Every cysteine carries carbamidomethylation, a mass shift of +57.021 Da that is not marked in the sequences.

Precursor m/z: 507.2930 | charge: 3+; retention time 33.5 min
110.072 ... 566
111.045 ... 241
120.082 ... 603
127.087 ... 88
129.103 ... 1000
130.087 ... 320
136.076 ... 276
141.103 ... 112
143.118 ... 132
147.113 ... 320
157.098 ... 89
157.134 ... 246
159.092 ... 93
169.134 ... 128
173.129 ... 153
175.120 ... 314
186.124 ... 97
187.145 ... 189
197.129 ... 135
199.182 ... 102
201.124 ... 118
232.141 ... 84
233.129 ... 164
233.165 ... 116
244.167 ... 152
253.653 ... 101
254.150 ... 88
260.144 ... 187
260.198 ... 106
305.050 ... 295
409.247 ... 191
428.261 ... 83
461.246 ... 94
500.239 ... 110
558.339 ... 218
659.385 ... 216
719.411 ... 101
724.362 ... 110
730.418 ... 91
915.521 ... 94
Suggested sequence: PPTIPVGGAATGTRPK (prob. 0.90)
Explained intensity: 34% | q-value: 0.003 | Observed mass: 1518.857 Da
Explained peaks: y1-H2O at 129.103, y1-NH3 at 130.087, y1 at 147.113, y2 at 244.167, internal PVG at 254.150, b4 at 409.247, y5 at 558.339, y6 at 659.385, b8 at 719.411, y7 at 730.418

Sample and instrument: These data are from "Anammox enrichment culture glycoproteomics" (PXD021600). Species in the dataset: Candidatus Kuenenia stuttgartensis and Candidatus Brocadia sapporoensis. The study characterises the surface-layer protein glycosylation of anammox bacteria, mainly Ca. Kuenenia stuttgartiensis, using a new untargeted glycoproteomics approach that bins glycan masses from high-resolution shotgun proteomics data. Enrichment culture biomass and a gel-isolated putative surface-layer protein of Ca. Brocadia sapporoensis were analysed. Sample conditions: material: enrichment culture biomass. Protease used: trypsin. Fragment spectra were generated by HCD and measured on Q Exactive.